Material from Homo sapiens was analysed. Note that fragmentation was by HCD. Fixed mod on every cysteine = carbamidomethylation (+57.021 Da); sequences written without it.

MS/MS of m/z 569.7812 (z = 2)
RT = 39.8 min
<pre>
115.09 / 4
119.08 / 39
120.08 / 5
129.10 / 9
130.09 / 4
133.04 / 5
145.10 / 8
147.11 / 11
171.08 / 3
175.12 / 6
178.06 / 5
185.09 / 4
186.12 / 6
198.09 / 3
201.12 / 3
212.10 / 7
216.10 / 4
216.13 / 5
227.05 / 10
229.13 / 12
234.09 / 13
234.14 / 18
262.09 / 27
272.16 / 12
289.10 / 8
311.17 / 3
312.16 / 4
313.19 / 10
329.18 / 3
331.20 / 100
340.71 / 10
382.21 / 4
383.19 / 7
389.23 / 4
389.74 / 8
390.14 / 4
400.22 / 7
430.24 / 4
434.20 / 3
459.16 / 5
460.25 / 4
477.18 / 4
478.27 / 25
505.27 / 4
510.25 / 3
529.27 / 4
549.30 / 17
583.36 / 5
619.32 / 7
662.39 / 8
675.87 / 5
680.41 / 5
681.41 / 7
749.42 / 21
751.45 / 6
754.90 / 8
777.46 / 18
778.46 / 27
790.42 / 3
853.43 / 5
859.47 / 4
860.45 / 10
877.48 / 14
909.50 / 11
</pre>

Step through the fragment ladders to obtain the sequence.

Precursor m/z 569.7812, charge 2+, neutral mass 1137.548 Da.

y series, reading in from the C-terminus, initial value water plus a proton (19.018):
y1 147.11: +128.09 = K
y2 234.14: +87.03 = S
y3 331.20: +97.06 = P
y4 478.27: +147.07 = F
y5 549.30: +71.03 = A
y6 662.39: +113.09 = L/I
y7 749.42: +87.03 = S
y8 877.48: +128.06 = Q
Step from the final y ion to the whole peptide (MH+): 261.08 = perhaps C(+57.02) + T, or M(+15.99) + N (order unknown)

Stepping through the b ions from the N-terminus, beginning from a proton (1.007):
b2 262.09: +261.08 = perhaps C(+57.02) + T, or M(+15.99) + N (order unknown)
b3 390.14: +128.05 = Q
b4 477.18: +87.04 = S

Combined: <261.08>QSLAFPSK. These steps give only the mass of each gap. Any L could be I.

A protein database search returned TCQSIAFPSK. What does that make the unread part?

261.08 Da is TC(cam), whose residues add up to 261.078.
The whole peptide comes to 1137.549 Da, against 1137.548 measured.

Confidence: 99%
Peaks accounted for:
120.08 immonium F
129.10 y1-18
130.09 y1-17
133.04 immonium C(cam)
147.11 y1
185.09 internal PS
198.09 internal QS-18
201.12 internal SI
216.10 internal QS
216.13 y2-18
234.09 a2
234.14 y2
262.09 b2
272.16 internal SIA
289.10 internal CQ
311.17 internal QSI-18
313.19 y3-18
329.18 internal QSI
331.20 y3
390.14 b3
400.22 internal QSIA
430.24 y8-18^2
459.16 b4-18
460.25 y4-18
477.18 b4
478.27 y4
510.25 y9-18^2
549.30 y5
662.39 y6
749.42 y7
859.47 y8-18
860.45 y8-17
877.48 y8